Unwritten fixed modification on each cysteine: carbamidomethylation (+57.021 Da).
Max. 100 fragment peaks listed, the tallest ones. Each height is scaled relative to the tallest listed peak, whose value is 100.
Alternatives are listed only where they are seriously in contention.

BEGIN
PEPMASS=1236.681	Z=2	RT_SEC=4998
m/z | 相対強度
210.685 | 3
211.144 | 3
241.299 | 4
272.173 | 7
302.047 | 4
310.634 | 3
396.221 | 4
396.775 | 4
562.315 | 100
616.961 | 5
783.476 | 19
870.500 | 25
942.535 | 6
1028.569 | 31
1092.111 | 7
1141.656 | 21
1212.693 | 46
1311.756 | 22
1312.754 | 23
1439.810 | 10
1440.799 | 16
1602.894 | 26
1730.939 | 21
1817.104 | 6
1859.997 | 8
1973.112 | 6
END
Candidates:
* TSTPLLQQYQVALSASPLTSLPR at M+1 (0.65)
* TSTPLLQ[Deamidated]QYQVALSASPLTSLPR (0.25)
The extra dalton could be deamidation or an isotope peak.
Protein's organism: Homo sapiens | Observed mass: 2471.347 Da (M+1 peak)
Ion assignments under the best match: 1212.69: y12 | 1028.57: y10 | 1602.89: y15 | 870.50: y8 | 1312.75: y13 13C | 1311.76: y13 | 1730.94: y16 | 1141.66: y11 | 783.48: y7 | 1439.81: y14 | 272.17: y2 | 211.14: int PL

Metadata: Organism(s): Homo sapiens. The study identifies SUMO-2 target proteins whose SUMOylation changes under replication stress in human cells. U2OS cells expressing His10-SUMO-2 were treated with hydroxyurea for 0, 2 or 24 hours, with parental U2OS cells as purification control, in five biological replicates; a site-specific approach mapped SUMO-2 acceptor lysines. Conditions of this sample: strain: U2OS; treatment: hydroxyurea; time: 2 h; extract: His10-SUMO-2 conjugate purification (denaturing). Peptides were generated by digestion with trypsin. The spectra were recorded with HCD fragmentation.